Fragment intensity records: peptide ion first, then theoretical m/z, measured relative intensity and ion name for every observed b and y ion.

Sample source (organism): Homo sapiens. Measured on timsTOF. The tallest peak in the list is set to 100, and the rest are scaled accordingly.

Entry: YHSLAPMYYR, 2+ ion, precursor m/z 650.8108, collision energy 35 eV
301.1295 100 b2
338.1823 32 y2
388.1616 49 b3
501.2456 13 y3
572.2827 18 b5
632.2861 3 y4
729.3389 82 y5
800.3760 39 y6
913.4600 35 y7
963.4393 8 b8
1000.4921 83 y8

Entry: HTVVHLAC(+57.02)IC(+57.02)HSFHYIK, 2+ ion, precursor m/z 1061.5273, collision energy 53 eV
239.1139 43 b2
338.1823 55 b3
423.2602 64 y3
437.2507 41 b4
574.3096 100 b5
687.3937 62 b6
758.4308 29 b7
931.4785 11 y7
1031.5455 38 b9
1091.5092 38 y8

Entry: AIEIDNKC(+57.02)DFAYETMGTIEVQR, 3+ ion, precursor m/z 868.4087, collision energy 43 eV
314.1711 47 b3
402.2459 28 y3
530.2424 76 b9^2
531.2885 34 y4
542.2820 26 b5
582.2899 17 y10^2
639.2952 100 b11^2
644.3726 65 y5
745.4203 37 y6
784.4199 53 b7
785.3481 54 b13^2
802.4418 37 y7
830.3878 36 y14^2
933.4822 31 y8
944.4506 48 b8
1034.5299 19 y9
1059.4775 12 b9
1145.5276 30 y19^2
1163.5725 11 y10
1206.5459 18 b10
1277.5830 30 b11
1326.6359 14 y11
1440.6464 20 b12